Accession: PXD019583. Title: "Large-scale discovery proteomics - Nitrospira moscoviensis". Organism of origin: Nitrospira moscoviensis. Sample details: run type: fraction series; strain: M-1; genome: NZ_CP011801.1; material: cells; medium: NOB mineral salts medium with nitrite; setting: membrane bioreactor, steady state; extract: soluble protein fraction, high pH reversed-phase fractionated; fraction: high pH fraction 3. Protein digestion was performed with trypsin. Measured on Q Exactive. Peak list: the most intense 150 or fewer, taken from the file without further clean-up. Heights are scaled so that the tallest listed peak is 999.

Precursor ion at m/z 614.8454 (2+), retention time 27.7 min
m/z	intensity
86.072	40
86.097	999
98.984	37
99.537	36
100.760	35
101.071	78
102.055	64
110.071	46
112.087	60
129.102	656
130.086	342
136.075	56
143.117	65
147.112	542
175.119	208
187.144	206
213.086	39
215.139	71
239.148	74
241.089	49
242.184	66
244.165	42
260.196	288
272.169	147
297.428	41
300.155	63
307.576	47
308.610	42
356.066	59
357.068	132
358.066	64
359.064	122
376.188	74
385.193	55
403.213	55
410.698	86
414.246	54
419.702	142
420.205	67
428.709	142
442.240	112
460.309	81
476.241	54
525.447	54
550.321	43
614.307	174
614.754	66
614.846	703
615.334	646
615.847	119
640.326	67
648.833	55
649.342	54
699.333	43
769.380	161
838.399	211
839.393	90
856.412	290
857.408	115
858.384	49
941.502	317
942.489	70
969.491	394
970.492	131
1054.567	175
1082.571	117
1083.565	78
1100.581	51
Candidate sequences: {"VRGEPTESLLK": "99%"}
Chemical formula: C53H93N15O18
Theoretical neutral mass: 1227.6823 Da
Precursor mass error: -4.9 ppm
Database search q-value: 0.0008
Precursor neutral mass: 1227.676 Da
Residues the ladder does not order: V1-E4, P5-E7
Ions assigned: 86.097 immonium L/I, 102.055 immonium E, 112.087 immonium R-NH3, 129.102 y1-H2O, 130.086 y1-NH3, 147.112 y1, 239.148 b2-NH3, 242.184 y2-H2O, 260.196 y2, 376.188 b7-H2O^2, 385.193 b7^2, 414.246 a4, 419.702 b8-H2O^2, 420.205 b8-H2O^2+i, 428.709 b8^2, 442.240 b4, 460.309 y4, 476.241 b9-H2O^2, 614.846 prec^2, 769.380 b7, 838.399 b8-H2O, 856.412 b8, 857.408 b8+i, 941.502 a9, 969.491 b9, 970.492 b9+i, 1082.571 b10